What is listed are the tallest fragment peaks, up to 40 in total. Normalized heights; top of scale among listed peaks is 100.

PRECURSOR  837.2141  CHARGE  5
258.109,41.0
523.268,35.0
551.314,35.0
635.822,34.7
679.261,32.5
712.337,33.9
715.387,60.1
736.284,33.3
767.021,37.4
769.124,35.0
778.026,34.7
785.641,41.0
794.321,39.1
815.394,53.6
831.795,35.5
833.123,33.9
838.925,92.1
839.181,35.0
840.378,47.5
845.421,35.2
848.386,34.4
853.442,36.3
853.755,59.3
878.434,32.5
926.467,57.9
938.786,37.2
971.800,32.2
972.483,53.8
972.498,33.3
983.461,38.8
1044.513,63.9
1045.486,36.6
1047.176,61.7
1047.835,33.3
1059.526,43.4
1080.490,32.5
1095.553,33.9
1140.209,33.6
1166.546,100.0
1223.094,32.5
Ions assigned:
* 1095.553 = y9
* 1080.490 = y17^2+
* 815.394 = y20^3+ +LGN
* 938.786 = y24^3+
* 971.800 = y25^3+ +V
* 845.421 = b7
* 1044.513 = b9 +QA
Top hit: LLEMNLMQAPQVADAILGNNMFTHYDRPHIAQLC(+57.02)EK (60%); something unlisted (40%)
Precursor neutral mass: 4181.034 Da

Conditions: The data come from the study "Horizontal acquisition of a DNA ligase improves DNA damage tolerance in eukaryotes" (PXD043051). In terms of species, the sample is from Adineta vaga. Conditions of this sample: material: whole animal soluble protein extract. The enzyme used for digestion was trypsin. These spectra were measured on timsTOF Pro.